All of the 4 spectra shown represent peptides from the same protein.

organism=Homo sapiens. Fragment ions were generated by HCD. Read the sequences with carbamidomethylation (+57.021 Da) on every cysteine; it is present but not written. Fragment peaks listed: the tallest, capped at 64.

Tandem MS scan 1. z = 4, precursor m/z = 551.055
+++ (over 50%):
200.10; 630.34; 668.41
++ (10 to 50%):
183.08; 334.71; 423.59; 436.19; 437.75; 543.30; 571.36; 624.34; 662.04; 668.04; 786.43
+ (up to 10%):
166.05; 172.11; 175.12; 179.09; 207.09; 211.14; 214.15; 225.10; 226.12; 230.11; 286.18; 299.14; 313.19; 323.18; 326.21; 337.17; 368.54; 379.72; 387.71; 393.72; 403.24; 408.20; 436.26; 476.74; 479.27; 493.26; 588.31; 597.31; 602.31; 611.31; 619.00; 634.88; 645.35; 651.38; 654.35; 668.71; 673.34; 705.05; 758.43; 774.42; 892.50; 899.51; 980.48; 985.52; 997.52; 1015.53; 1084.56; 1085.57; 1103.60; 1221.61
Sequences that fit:
1) AQIPQRQYLPNSHPPTVVR (secure)
Peak annotations: 668.41 y(6); 200.10 b(2); 630.34 y(16)^3; 334.71 y(6)^2; 183.08 b(2)-NH3; 571.36 y(5); 786.43 internal PQRQYL; 668.04 y(17)^3; 543.30 y(10)-H2O^2; 437.75 y(8)-H2O^2; 436.19 internal PNSH; 673.34 internal PQRQY; 175.12 y(1); 313.19 b(3); 1103.60 y(10); 226.12 internal PQ; 985.52 b(8); 286.18 y(5)^2; 207.09 internal SH-H2O; 225.10 internal SH; 211.14 internal IP; 651.38 y(6)-NH3; 403.24 y(7)^2; 368.54 y(10)^3; 493.26 b(8)^2; 299.14 internal PNS; 892.50 y(8); 172.11 a(2)

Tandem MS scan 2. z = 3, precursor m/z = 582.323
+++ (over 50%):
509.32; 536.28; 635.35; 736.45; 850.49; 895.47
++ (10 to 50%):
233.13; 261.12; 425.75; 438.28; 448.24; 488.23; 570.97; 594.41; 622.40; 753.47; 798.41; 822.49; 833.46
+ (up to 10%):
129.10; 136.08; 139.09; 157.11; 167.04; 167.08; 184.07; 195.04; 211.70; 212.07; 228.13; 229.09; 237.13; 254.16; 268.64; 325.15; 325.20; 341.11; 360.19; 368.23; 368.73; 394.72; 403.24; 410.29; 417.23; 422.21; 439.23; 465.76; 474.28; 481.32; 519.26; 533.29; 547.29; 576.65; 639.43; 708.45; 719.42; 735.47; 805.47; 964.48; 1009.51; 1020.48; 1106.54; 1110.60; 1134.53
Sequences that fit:
1) RPAIAINNPYVPRTY (secure)
Peak annotations: 895.47 y(7); 536.28 y(4); 509.32 b(5); 850.49 b(8); 736.45 b(7); 635.35 y(5); 798.41 y(6); 622.40 b(6); 448.24 y(7)^2; 425.75 b(8)^2; 261.12 internal PY; 822.49 a(8); 233.13 internal PY-CO; 594.41 a(6); 438.28 b(4); 833.46 b(8)-NH3; 576.65 precursor-NH3^3; 1009.51 y(8); 229.09 internal NN; 481.32 a(5); 417.23 b(8)-NH3^2; 254.16 b(2); 519.26 y(4)-NH3; 136.08 imm(Y); 360.19 internal PYV; 708.45 a(7); 268.64 y(4)^2; 474.28 b(9)^2; 719.42 b(7)-NH3; 422.21 y(3)-NH3; 410.29 a(4); 1110.60 b(10); 237.13 b(2)-NH3; 547.29 b(10)-NH3^2; 465.76 b(9)-NH3^2; 325.20 b(3); 368.73 b(7)^2; 228.13 internal IN; 439.23 y(3)

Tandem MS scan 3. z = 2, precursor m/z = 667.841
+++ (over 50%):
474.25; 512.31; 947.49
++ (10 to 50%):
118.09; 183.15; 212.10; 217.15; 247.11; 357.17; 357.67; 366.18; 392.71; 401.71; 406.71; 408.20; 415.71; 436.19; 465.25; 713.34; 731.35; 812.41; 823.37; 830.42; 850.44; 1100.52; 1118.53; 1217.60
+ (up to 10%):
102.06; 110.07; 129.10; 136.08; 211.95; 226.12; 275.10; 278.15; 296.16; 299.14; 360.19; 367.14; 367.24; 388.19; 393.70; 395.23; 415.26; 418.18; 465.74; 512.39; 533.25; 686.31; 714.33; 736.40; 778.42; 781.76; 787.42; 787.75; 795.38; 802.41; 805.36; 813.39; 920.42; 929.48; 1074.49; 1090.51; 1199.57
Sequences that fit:
1) (-17.03)-QYLPNSHPPTVV (secure)
Peak annotations: 512.31 y(5); 947.49 y(9); 474.25 y(9)^2; 118.09 y(1); 436.19 internal PNSH; 1100.52 b(10)-H2O; 1118.53 b(10); 217.15 y(2); 823.37 b(7); 212.10 internal PN; 850.44 y(8); 247.11 a(2); 1217.60 b(11); 465.25 y(9)-H2O^2; 805.36 b(7)-H2O; 795.38 a(7); 929.48 y(9)-H2O; 736.40 y(7); 299.14 internal PNS; 395.23 internal PPTV; 533.25 internal PNSHP; 360.19 a(3); 465.74 y(9)-NH3^2; 136.08 imm(Y); 388.19 b(3); 296.16 internal PPT; 110.07 imm(H); 275.10 b(2); 415.26 y(4); 686.31 b(6); 1199.57 b(11)-H2O; 920.42 b(8); 278.15 internal PPT-H2O

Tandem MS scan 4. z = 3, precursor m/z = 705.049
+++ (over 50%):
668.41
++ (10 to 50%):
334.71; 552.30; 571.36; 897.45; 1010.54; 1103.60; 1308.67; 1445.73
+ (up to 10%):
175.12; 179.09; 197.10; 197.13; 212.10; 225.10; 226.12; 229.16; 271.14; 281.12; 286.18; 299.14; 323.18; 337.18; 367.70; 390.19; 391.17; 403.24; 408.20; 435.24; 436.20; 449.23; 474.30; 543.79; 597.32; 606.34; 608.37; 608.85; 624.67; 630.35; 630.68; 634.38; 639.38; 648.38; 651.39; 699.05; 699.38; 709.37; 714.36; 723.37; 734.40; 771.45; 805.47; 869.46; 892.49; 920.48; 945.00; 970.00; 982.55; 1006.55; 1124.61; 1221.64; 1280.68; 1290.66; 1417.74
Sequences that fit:
1) (-17.03)-QIPQRQYLPNSHPPTVVR (secure)
Peak annotations: 668.41 y(6); 1010.54 b(8); 334.71 y(6)^2; 1308.67 b(11); 571.36 y(5); 897.45 b(7); 1103.60 y(10); 552.30 y(10)^2; 1445.73 b(12); 699.38 precursor-NH3^3; 982.55 a(8); 1221.64 b(10); 175.12 y(1); 734.40 b(6); 299.14 internal PNS; 723.37 b(12)^2; 1290.66 b(11)-H2O; 1280.68 a(11); 805.47 y(7); 714.36 b(12)-H2O^2; 403.24 y(7)^2; 892.49 y(8); 212.10 internal PN; 630.68 y(16)^3 isotope; 651.39 y(6)-NH3; 699.05 precursor-H2O^3; 197.10 internal SH-CO; 281.12 internal PNS-H2O; 1006.55 y(9); 286.18 y(5)^2; 449.23 b(7)^2; 630.35 y(16)^3; 1417.74 a(12); 606.34 b(5); 920.48 b(16)^2; 970.00 b(17)^2; 543.79 y(10)-NH3^2; 197.13 a(2); 436.20 internal PNSH; 474.30 y(4); 945.00 y(16)^2; 608.85 y(11)^2; 225.10 internal SH; 869.46 a(7); 226.12 internal PQ; 367.70 b(6)^2

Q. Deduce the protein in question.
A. Kappa-casein (CSN3, P07498).

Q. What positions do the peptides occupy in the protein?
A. RPAIAINNPYVPRTY (66-80), AQIPQRQYLPNSHPPTVVR (91-109), QIPQRQYLPNSHPPTVVR (92-109), QYLPNSHPPTVV (97-108).

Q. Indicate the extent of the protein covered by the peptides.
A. Covered residues: 34/182 (19%).